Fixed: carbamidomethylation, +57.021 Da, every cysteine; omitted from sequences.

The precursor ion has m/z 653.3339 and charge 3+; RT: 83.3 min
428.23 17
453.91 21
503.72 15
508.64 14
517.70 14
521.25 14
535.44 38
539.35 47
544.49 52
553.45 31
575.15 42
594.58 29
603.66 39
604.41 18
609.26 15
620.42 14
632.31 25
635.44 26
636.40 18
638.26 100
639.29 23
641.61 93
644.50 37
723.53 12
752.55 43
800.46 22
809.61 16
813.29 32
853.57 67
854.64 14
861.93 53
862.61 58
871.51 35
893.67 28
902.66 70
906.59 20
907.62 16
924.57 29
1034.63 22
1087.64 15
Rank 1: DK[+8.0142]SGVFTGAYATNPLSGEK[+8.0142]
Confidence: 99%
Other contenders: none found
Modifications: a heavy SILAC label on K2 and a heavy SILAC label on K19
Molecular formula: C73[13C]12H132N18[15N]4O30
Calculated mass: 1956.9764 Da
Bonds covered: 9 of 18
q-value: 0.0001
Protein: Leucine--tRNA ligase (leuS, A6QHU1)
Measured neutral mass: 1956.980 Da
Ion assignments: 428.23 (y(4)) | 453.91 (y(9)-H2O++) | 517.70 (b(10)++) | 544.49 (y(10)++) | 553.45 (b(11)++) | 603.66 (b(12)++) | 620.42 (y(6)-H2O) | 638.26 (y(6)) | 639.29 (y(6) isotope) | 723.53 (y(14)-H2O++) | 752.55 (y(7)) | 800.46 (b(8)) | 809.61 (b(16)++) | 853.57 (y(8)) | 854.64 (y(8) isotope) | 871.51 (b(9)) | 893.67 (b(18)-H2O++) | 902.66 (b(18)++) | 906.59 (y(9)-H2O) | 924.57 (y(9)) | 1034.63 (b(10)) | 1087.64 (y(10))

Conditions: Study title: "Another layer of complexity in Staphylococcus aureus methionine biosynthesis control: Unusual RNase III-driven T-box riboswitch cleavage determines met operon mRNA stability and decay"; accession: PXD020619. Species of origin: Staphylococcus aureus subsp. aureus str. Newman. The protein sample was treated with trypsin for digestion. Tandem mass spectra were obtained by CID. Fragment m/z values are accurate only to about 0.5.